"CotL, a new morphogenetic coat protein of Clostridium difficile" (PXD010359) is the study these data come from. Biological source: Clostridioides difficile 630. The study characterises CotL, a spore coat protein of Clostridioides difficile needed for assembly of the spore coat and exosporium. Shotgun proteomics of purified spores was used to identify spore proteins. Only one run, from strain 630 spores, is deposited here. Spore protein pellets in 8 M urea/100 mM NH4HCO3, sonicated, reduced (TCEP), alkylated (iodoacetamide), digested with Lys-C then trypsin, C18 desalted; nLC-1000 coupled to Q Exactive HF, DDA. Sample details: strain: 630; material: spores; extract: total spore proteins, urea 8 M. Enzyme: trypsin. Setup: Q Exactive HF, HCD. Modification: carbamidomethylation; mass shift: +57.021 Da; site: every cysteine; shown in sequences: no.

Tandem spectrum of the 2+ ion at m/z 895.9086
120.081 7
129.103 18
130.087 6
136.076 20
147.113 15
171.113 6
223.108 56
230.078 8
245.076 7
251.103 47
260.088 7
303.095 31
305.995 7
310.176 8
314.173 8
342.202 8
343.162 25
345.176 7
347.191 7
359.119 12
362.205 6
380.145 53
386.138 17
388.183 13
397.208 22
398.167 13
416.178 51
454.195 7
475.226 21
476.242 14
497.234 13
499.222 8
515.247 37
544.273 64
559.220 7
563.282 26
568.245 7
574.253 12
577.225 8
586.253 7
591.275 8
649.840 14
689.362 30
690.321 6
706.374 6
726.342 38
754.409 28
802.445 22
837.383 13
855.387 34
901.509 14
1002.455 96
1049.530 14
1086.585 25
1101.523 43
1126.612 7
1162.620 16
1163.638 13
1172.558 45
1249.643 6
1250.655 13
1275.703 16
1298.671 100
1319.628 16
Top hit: LGGDEFAVFEYSNQSK [probable, 90%]
Modified residues: none | Formula: C80H115N19O28 | Precursor mass error: -7.4 ppm | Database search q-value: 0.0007 | Protein: Diguanylate kinase signaling protein (CD630_33650, Q180L1) | Protein positions: 244-259 | Organism: Clostridioides difficile | Observed mass: 1789.803 Da
Peak annotations: 1002.455 -> y8, 380.145 -> int EYS, 1172.558 -> y10, 1101.523 -> y9, 726.342 -> y6, 855.387 -> y7, 563.282 -> y5, 343.162 -> b4, 136.076 -> immonium Y, 129.103 -> y1-H2O, 1319.628 -> y11, 147.113 -> y1, 476.242 -> y4, 837.383 -> y7-H2O, 359.119 -> int GGDE, 230.078 -> int GGD, 454.195 -> b5-H2O, 345.176 -> y3-NH3, 120.081 -> immonium F, 362.205 -> y3, 130.087 -> y1-NH3, 171.113 -> b2